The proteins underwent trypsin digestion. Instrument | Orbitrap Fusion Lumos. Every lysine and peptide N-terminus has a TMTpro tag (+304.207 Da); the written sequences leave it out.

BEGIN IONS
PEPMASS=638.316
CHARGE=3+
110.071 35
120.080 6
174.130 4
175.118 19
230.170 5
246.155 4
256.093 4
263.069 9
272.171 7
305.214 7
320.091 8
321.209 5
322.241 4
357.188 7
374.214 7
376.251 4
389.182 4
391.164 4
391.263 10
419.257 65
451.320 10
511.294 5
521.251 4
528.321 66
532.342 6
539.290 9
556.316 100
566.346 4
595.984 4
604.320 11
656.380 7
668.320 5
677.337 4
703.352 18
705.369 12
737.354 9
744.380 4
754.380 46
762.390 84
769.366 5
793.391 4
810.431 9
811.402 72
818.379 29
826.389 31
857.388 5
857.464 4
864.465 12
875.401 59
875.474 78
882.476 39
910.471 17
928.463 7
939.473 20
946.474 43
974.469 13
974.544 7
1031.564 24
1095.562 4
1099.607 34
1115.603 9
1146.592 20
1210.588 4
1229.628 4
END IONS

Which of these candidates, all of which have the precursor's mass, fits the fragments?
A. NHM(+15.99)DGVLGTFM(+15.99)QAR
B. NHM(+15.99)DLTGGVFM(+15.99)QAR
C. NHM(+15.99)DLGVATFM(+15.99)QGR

A, which is NHM(+15.99)DGVLGTFM(+15.99)QAR. How many b and y ions match? 16 for A, 11 for B and 8 for C.

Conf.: 0.99
Fragment matches: 110.071 [Imm-H], 120.080 [Imm-F], 175.118 [y1], 246.155 [y2], 263.069 [int. M(+15.99)D], 305.214 [whole tag], 320.091 [int. M(+15.99)DG], 357.188 [y3-NH3], 374.214 [y3], 391.263 [a1], 419.257 [b1], 521.251 [y4], 528.321 [a2], 539.290 [b2-NH3], 556.316 [b2], 604.320 [y5-CH4SO], 668.320 [y5], 703.352 [b3], 705.369 [y6-CH4SO], 754.380 [b4-CH4SO], 762.390 [y7-CH4SO], 769.366 [y6], 811.402 [b5-CH4SO], 818.379 [b4], 826.389 [y7], 857.388 [b5-H2O], 875.401 [b5], 875.474 [y8-CH4SO], 910.471 [b6-CH4SO], 939.473 [y8], 946.474 [a6], 974.469 [b6], 974.544 [y9-CH4SO], 1031.564 [y10-CH4SO], 1095.562 [y10], 1146.592 [y11-CH4SO], 1210.588 [y11]